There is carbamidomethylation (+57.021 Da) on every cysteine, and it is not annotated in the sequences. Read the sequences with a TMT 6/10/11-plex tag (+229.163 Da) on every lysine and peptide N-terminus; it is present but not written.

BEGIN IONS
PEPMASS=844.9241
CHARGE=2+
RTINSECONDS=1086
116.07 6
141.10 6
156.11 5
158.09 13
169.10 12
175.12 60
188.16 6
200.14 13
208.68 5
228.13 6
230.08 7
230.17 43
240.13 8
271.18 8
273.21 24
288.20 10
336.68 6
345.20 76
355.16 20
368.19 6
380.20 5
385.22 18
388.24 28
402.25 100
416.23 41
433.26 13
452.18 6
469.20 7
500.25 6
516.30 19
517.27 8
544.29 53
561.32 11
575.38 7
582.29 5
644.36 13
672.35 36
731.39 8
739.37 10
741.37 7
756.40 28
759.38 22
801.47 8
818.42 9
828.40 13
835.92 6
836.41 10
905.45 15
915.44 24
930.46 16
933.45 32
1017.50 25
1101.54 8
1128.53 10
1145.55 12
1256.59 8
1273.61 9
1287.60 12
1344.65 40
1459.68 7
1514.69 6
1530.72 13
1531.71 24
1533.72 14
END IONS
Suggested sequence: DAQQSSSPAADNLR (secure, 99%)
Theoretical neutral mass: 1687.8328 Da
Mass error: +0.5 ppm
Cleavages seen: 11 of 13
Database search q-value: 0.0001
Measured neutral mass: 1687.834 Da
Order not fixed by the main ion series: P8-A9
Peaks accounted for:
m/z 175.12: y1
m/z 288.20: y2
m/z 402.25: y3
m/z 517.27: y4
m/z 756.40: y7
m/z 930.46: y9
m/z 1017.50: y10
m/z 1145.55: y11
m/z 1273.61: y12
m/z 1344.65: y13
m/z 345.20: b1
m/z 416.23: b2
m/z 544.29: b3
m/z 672.35: b4
m/z 759.38: b5
m/z 933.45: b7
m/z 1101.54: b9
m/z 1287.60: b11
m/z 158.09: y1-NH3
m/z 271.18: y2-NH3
m/z 385.22: y3-NH3
m/z 500.25: y4-NH3
m/z 739.37: y7-NH3
m/z 1128.53: y11-NH3
m/z 1256.59: y12-NH3
m/z 741.37: b5-H2O
m/z 828.40: b6-H2O
m/z 915.44: b7-H2O
m/z 388.24: a2
m/z 516.30: a3
m/z 644.36: a4
m/z 731.39: a5
m/z 905.45: a7
m/z 835.92: precursor-H2O++
m/z 836.41: precursor-NH3++
m/z 141.10: internal PA-CO
m/z 169.10: internal PA
m/z 200.14: internal NL-CO
m/z 228.13: internal NL
m/z 230.08: internal DN
m/z 240.13: internal PAA
m/z 355.16: internal PAAD
m/z 469.20: internal PAADN
m/z 582.29: internal PAADNL
m/z 230.17: tag ion

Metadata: Organism(s): Homo sapiens. The sample: run type: fraction series; material: cells; fraction: 1. Peptides were produced with trypsin as the protease. Mass spectrometer: Q Exactive HF. Fragmentation method: HCD.